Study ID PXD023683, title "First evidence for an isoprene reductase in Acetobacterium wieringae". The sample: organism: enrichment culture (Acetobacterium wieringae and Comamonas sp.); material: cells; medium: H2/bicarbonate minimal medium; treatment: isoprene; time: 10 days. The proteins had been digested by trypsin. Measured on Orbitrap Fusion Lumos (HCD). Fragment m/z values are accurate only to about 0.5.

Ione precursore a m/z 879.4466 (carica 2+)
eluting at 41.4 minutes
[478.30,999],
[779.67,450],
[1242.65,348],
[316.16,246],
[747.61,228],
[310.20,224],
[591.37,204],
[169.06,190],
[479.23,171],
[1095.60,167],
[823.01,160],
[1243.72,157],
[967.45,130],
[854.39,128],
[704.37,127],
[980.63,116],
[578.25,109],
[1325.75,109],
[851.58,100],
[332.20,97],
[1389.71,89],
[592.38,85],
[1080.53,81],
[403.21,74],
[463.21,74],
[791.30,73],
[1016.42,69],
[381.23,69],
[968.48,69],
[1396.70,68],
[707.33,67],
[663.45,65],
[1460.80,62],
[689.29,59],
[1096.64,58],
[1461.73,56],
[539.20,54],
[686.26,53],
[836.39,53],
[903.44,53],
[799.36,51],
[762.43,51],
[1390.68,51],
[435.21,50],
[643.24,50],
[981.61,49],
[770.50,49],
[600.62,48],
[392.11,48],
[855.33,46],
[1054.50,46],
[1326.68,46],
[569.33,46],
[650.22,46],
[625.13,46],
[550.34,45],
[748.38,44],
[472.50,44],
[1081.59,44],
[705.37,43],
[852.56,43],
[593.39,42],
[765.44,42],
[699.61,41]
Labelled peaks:
310.20: y2
381.23: y3
478.30: y4
591.37: y5
704.37: y6
851.58: y7
980.63: y8
1095.60: y9
1242.65: y10
1389.71: y11
1460.80: y12
779.67: y13++
823.01: y14++
663.45: b6
1054.50: b9
479.23: y4 iso1
592.38: y5 iso1
705.37: y6 iso1
852.56: y7 iso1
981.61: y8 iso1
1096.64: y9 iso1
1243.72: y10 iso1
1390.68: y11 iso1
1461.73: y12 iso1
Likeliest peptide: ISPAM(ox)FDEFILPAYK - firm
Monoisotopic mass: 1756.8746 Da
Cleavages seen: 13 of 14
Observed mass: 1756.879 Da